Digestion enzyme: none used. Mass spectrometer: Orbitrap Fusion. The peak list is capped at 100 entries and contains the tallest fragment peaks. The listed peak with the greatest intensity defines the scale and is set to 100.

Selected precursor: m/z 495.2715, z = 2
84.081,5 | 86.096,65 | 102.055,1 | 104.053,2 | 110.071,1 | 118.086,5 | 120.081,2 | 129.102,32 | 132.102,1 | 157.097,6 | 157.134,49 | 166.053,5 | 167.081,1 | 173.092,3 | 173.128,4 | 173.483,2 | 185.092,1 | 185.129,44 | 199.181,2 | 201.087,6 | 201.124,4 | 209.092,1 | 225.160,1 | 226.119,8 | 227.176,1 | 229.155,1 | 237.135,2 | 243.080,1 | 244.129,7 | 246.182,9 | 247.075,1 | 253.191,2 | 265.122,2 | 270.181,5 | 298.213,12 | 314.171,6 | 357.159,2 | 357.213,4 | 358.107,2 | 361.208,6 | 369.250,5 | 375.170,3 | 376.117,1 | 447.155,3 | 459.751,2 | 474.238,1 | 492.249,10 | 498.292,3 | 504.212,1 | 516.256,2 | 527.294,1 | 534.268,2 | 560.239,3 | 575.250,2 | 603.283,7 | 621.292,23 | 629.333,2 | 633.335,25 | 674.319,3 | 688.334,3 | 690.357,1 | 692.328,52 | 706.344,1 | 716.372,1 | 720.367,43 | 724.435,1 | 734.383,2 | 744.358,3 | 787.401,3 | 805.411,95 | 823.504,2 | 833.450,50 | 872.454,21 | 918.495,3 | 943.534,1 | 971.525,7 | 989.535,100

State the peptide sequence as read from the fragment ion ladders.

From precursor m/z 495.2715 and charge 2+, the neutral mass comes to 988.528 Da.

y-ion series, C-terminus onward, starting at 19.018 (water plus a proton):
y1 118.086: +99.068 = V
y2 246.182: +128.096 = K
y3 361.208: +115.026 = D
y4 492.249: +131.041 = M
y5 621.292: +129.043 = E
y6 692.328: +71.036 = A
y7 805.411: +113.083 = L/I
y8 918.495: +113.084 = L/I
Delta mass, final y ion to intact peptide (MH+): 71.04 = A

b ladder as read from the N-terminus, with a proton (1.007) as the base:
b2 185.129: +184.122 = a gap, perhaps A + L/I
b3 298.213: +113.084 = L/I
b4 369.250: +71.037 = A
b5 498.292: +129.042 = E
b6 629.333: +131.041 = M
b7 744.358: +115.025 = D
b8 872.454: +128.096 = K
Step from the final b ion to the whole peptide (MH+ - H2O): 99.07 = V

The peptide that matches is ALLAEMDKV, with a calculated mass of 988.526 Da. These steps cannot tell L from I.

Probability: 99%
Fragment ions: 118.086 [y(1)]; 246.182 [y(2)]; 361.208 [y(3)]; 492.249 [y(4)]; 621.292 [y(5)]; 692.328 [y(6)]; 805.411 [y(7)]; 918.495 [y(8)]; 459.751 [y(8)^2]; 185.129 [b(2)]; 298.213 [b(3)]; 369.250 [b(4)]; 498.292 [b(5)]; 629.333 [b(6)]; 744.358 [b(7)]; 872.454 [b(8)]; 229.155 [y(2)-17]; 474.238 [y(4)-18]; 603.283 [y(5)-18]; 674.319 [y(6)-18]; 787.401 [y(7)-18]; 157.134 [a(2)]; 989.535 [p]; 173.092 [internal AE-28]; 199.181 [internal LL-28]; 201.087 [internal AE]; 227.176 [internal LL]; 244.129 [internal DK]; 247.075 [internal MD]; 314.171 [internal LAE]; 358.107 [internal EMD-18]; 375.170 [internal MDK]; 376.117 [internal EMD]; 447.155 [internal AEMD]; 504.212 [internal EMDK]; 84.081 [K-17 immonium]; 86.096 [L/I immonium]; 102.055 [E immonium]; 104.053 [M immonium]